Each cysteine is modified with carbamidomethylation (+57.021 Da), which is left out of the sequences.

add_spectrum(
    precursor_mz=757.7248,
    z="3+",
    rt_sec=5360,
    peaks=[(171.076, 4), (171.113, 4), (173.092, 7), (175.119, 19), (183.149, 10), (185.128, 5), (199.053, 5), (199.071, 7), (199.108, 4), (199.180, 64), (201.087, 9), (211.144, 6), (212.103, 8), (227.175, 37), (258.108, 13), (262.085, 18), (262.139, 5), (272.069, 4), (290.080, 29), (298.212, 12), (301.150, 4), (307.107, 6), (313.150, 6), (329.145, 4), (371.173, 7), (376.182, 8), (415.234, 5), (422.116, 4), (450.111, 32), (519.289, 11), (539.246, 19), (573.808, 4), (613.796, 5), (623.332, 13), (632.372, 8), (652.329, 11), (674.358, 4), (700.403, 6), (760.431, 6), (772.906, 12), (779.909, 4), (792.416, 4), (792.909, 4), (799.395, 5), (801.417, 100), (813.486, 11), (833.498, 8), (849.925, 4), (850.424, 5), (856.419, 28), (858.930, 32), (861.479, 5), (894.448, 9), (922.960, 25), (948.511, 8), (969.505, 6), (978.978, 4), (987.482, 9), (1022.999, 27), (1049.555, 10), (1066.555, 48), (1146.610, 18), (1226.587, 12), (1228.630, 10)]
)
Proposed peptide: IIAEGAN[+0.9840]GPTTPEADRIFLER (99%)
Modified residues: deamidation on N7; Molecular formula: C99H159N27O34; Error: -0.8 ppm; Matched intensity: 53%; Cleavages seen: 10 of 20; Protein: Glutamate dehydrogenase 1, mitochondrial (LOC127361278, A0A8P4K0K0); Location: 402-422; Measured neutral mass: 2270.153 Da
Matched peaks: internal PT-CO at 171.113; internal AE-CO at 173.092; y1 at 175.119; internal IA at 185.128; internal PT at 199.108; a2 at 199.180; internal AE at 201.087; b2 at 227.175; internal AEG at 258.108; b3 at 298.212; internal AEGA at 329.145; y10++ at 623.332; b7-H2O at 652.329; y13++ at 772.906; y14-H2O++ at 792.416; y14-NH3++ at 792.909; y14++ at 801.417; y6 at 833.498; y15-H2O++ at 849.925; y15-NH3++ at 850.424; y15++ at 858.930; y16++ at 894.448; y17++ at 922.960; y18++ at 987.482; y19++ at 1022.999; y10-NH3 at 1228.630

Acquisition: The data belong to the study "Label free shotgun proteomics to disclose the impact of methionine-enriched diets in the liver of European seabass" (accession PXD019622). Sample from Dicentrarchus labrax. The sample: material: liver; time: 85 days of feeding. Protease used: trypsin. Data acquired on Q Exactive.